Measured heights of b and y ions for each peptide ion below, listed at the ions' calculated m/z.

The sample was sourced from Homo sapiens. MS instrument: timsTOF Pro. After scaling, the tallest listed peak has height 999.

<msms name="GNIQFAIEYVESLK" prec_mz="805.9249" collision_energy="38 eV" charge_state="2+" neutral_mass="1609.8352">
<mz_array>1198.635 738.403 560.283 347.229 980.530 476.271 1326.694 867.446 1051.567 631.320</mz_array>
<intensity_array>999 863 795 741 553 545 500 477 333 272</intensity_array>
<annotation>"y10" "y6" "b5" "y3" "y8" "y4" "y11" "y7" "y9" "b6"</annotation>
</msms>

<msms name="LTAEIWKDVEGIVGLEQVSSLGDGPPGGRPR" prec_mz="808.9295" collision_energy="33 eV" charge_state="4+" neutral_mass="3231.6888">
<mz_array>621.822 889.961 528.790 626.823 861.450 957.504 676.357 756.409 397.225 528.303 1355.721 740.387 1034.552 593.311 804.908 1024.548 996.037 215.139 939.495 736.421 1242.636 793.443 678.364 415.219 842.477 1089.069 1511.810 714.382 1056.572 1454.789 941.501</mz_array>
<intensity_array>999 573 568 533 515 506 497 497 440 426 426 422 422 409 400 386 373 364 355 342 342 315 298 284 284 240 240 222 191 102 40</intensity_array>
<annotation>"b11 2+" "y18 2+" "b9 2+" "y13 2+" "y17 2+" "b8" "y14 2+" "b14 2+" "y8 2+" "b5" "b12" "y15 2+" "b19 2+" "b10 2+" "y16 2+" "y21 2+" "y20 2+" "b2" "y19 2+" "y7" "b11" "y8" "b12 2+" "b4" "b7" "y22 2+" "b14" "b6" "b9" "b13" "b17 2+"</annotation>
</msms>

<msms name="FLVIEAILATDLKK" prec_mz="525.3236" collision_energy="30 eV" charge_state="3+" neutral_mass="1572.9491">
<mz_array>901.572 972.609 604.366 675.404 788.488 1101.651</mz_array>
<intensity_array>999 980 592 583 574 546</intensity_array>
<annotation>"y8" "y9" "y5" "y6" "y7" "y10"</annotation>
</msms>

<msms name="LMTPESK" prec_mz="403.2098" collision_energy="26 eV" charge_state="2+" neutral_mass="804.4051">
<mz_array>561.288 460.240 234.145 692.328 363.187 245.132</mz_array>
<intensity_array>999 870 476 472 453 273</intensity_array>
<annotation>"y5" "y4" "y2" "y6" "y3" "b2"</annotation>
</msms>

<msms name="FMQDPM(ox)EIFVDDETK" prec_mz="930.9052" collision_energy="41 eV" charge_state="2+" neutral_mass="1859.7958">
<mz_array>492.230 706.325 1454.635 1008.417 522.202 607.257 966.478 853.394 619.254 766.290 1339.609 895.332 1095.521</mz_array>
<intensity_array>999 937 905 895 884 843 843 624 603 572 562 250 208</intensity_array>
<annotation>"y4" "y6" "y12" "b8" "b4" "y5" "y8" "y7" "b5" "b6" "y11" "b7" "y9"</annotation>
</msms>

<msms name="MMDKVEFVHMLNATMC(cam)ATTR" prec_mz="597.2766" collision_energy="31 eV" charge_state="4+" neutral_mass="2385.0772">
<mz_array>559.262 980.458 608.282 734.321 304.645 840.370 739.323 605.279 889.908 377.214 881.390 624.782 738.346 1117.517</mz_array>
<intensity_array>999 799 788 699 672 539 533 522 466 439 405 355 350 322</intensity_array>
<annotation>"b9 2+" "b8" "y5" "b6" "y5 2+" "y7" "y6" "b5" "b15 2+" "y3" "b7" "b10 2+" "b12 2+" "b9"</annotation>
</msms>

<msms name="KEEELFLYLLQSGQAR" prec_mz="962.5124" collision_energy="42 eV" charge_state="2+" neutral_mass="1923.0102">
<mz_array>518.268 431.236 1148.642 1035.558 889.467 646.327 1295.711 776.383 872.495 629.314 759.411 1052.530</mz_array>
<intensity_array>999 882 829 808 786 755 733 659 617 584 563 223</intensity_array>
<annotation>"y5" "y4" "y10" "y9" "b7" "y6" "y11" "b6" "y8" "b5" "y7" "b8"</annotation>
</msms>

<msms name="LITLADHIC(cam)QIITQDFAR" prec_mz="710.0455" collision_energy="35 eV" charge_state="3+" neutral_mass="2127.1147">
<mz_array>900.957 508.251 951.481 844.415 583.305 737.358 764.430 963.526 1165.603 393.224 1008.023 328.223 1037.545 1501.758 850.442 1251.615 1278.688 636.310 1091.584 1364.699</mz_array>
<intensity_array>999 882 853 800 742 672 648 631 543 532 532 479 473 456 403 386 374 339 298 280</intensity_array>
<annotation>"y15 2+" "y4" "y16 2+" "y14 2+" "b10 2+" "y6" "b7" "y8" "b10" "y3" "y17 2+" "b3" "b9" "y12" "y7" "y10" "b11" "y5" "y9" "y11"</annotation>
</msms>

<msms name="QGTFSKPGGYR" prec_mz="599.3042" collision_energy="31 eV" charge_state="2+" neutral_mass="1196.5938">
<mz_array>911.473 549.278 764.405 287.135 1023.489 677.373 1012.521 452.225 1069.542</mz_array>
<intensity_array>999 913 737 611 464 434 303 267 252</intensity_array>
<annotation>"y8" "y5" "y7" "b3" "b10" "y6" "y9" "y4" "y10"</annotation>
</msms>

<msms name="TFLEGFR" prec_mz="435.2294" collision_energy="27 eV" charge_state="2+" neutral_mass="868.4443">
<mz_array>621.336 379.209 508.251 249.123 322.187 768.404</mz_array>
<intensity_array>999 577 558 311 256 191</intensity_array>
<annotation>"y5" "y3" "y4" "b2" "y2" "y6"</annotation>
</msms>

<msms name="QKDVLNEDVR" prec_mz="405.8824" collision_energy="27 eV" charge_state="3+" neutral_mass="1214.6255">
<mz_array>632.300 274.187 372.188 518.257 745.384 389.214</mz_array>
<intensity_array>999 816 735 727 698 588</intensity_array>
<annotation>"y5" "y2" "b3" "y4" "y6" "y3"</annotation>
</msms>

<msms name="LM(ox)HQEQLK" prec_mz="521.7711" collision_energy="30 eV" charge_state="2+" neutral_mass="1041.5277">
<mz_array>261.127 517.298 782.416 929.451 655.287</mz_array>
<intensity_array>999 554 516 425 342</intensity_array>
<annotation>"b2" "y4" "y6" "y7" "b5"</annotation>
</msms>

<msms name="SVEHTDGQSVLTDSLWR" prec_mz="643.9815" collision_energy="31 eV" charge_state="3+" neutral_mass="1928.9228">
<mz_array>554.257 561.314 471.202 676.341 688.844 726.305 453.209 777.389 1040.464 854.364 989.541 921.953 627.802 890.473 669.284 941.396 474.282 1076.573 1153.548</mz_array>
<intensity_array>999 906 835 785 706 706 635 628 621 585 585 578 507 485 464 421 385 364 364</intensity_array>
<annotation>"b5" "y4" "b9 2+" "y5" "y12 2+" "b7" "b4" "y6" "b10" "b8" "y8" "y16 2+" "b12 2+" "y7" "b6" "b9" "y3" "y9" "b11"</annotation>
</msms>